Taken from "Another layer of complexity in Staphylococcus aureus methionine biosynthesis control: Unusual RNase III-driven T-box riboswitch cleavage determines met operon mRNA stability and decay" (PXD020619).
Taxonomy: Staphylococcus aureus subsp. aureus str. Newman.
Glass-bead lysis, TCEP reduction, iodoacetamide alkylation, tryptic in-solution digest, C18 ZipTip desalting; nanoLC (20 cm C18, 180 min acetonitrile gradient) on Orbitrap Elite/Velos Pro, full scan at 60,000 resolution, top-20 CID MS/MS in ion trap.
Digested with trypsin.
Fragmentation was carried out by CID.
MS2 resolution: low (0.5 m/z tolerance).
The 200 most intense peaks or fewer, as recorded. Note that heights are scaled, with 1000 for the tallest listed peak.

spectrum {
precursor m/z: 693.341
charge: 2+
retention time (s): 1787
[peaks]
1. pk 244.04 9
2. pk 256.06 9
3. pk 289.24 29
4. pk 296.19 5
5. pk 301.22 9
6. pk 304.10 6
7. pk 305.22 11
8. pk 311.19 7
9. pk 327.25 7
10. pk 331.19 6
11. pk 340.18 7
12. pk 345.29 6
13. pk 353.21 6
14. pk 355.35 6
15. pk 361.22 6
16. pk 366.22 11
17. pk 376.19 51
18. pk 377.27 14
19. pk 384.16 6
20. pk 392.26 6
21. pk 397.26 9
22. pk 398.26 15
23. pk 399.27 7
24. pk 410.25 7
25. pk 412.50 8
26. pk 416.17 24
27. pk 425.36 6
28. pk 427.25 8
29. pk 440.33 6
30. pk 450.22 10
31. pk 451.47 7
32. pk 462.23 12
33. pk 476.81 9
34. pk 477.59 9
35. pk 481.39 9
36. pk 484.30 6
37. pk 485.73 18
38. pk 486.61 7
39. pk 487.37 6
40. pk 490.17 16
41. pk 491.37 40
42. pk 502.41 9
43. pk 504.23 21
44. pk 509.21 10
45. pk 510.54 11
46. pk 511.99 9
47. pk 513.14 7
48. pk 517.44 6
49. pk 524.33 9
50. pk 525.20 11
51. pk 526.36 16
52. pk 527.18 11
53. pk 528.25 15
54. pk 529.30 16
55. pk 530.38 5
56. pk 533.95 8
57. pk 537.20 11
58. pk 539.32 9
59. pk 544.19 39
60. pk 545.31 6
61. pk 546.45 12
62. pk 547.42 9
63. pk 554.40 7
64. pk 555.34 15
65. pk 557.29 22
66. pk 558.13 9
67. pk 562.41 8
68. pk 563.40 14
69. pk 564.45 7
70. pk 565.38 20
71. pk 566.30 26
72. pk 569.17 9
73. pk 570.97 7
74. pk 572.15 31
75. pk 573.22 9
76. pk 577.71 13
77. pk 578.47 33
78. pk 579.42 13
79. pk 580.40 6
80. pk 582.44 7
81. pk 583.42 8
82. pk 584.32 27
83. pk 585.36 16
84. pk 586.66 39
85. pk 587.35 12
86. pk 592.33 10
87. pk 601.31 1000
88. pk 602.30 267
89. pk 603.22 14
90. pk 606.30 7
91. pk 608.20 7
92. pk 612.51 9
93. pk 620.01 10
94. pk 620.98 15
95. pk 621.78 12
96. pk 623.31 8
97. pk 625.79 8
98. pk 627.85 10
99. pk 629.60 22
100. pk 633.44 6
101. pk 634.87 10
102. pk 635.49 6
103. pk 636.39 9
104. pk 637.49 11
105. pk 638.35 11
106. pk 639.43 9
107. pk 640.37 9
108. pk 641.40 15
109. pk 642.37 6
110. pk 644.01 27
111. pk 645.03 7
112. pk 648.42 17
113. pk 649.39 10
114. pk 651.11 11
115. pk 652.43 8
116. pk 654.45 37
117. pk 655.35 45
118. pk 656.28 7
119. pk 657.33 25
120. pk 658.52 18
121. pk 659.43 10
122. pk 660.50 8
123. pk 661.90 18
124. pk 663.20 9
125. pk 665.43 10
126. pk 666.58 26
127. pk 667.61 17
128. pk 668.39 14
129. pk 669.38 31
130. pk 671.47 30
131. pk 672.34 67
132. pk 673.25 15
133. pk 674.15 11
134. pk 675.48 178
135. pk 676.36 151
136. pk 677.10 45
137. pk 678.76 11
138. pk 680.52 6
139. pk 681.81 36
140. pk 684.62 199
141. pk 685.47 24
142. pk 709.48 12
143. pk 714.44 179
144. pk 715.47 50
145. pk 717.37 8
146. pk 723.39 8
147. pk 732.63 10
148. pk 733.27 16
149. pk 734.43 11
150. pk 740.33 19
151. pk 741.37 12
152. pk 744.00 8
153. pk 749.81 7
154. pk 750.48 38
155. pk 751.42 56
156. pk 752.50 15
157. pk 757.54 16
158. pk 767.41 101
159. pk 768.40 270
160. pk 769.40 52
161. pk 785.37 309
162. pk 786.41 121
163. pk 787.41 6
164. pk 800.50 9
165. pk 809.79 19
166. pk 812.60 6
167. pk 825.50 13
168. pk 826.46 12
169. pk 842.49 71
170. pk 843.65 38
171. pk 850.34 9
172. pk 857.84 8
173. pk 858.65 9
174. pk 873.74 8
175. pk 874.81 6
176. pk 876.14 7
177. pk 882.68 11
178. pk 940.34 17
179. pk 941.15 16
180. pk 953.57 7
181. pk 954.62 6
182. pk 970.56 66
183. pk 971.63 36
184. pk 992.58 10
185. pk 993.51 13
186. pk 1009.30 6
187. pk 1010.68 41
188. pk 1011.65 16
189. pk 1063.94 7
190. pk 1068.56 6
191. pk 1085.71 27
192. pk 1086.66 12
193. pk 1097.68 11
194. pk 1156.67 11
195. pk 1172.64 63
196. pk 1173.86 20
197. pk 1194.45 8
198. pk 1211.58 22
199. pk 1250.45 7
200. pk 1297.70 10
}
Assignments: 289.24 [y2] | 376.19 [y3] | 504.23 [y4] | 601.31 [y5] | 714.44 [y6] | 842.49 [y7] | 970.56 [y8] | 1085.71 [y9] | 1172.64 [y10] | 644.01 [y11^2] | 416.17 [b4] | 544.19 [b5] | 672.34 [b6] | 785.37 [b7] | 1010.68 [b9] | 1211.58 [b11] | 584.32 [y5-NH3] | 654.45 [b6-H2O] | 655.35 [b6-NH3] | 767.41 [b7-H2O] | 768.40 [b7-NH3] | 684.62 [precursor-H2O^2] | 377.27 [y3+i] | 545.31 [b5+i] | 602.30 [y5+i] | 656.28 [b6-NH3+i] | 673.25 [b6+i] | 715.47 [y6+i] | 769.40 [b7-NH3+i] | 786.41 [b7+i] | 843.65 [y7+i] | 971.63 [y8+i] | 1011.65 [b9+i] | 1086.66 [y9+i]
Putative peptide: VNSDQQLPQSNR
Confidence in the match: 99%
PTMs: none
Molecular formula: C55H92N20O22
Monoisotopic mass: 1384.6695 Da
Intensity explained: 59%
Bonds covered: 11 of 11
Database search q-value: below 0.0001
From protein: Serine-aspartate repeat-containing protein E (sdrE, O86489)
Residues: 499-510
Organism: Staphylococcus aureus
Precursor neutral mass: 1384.667 Da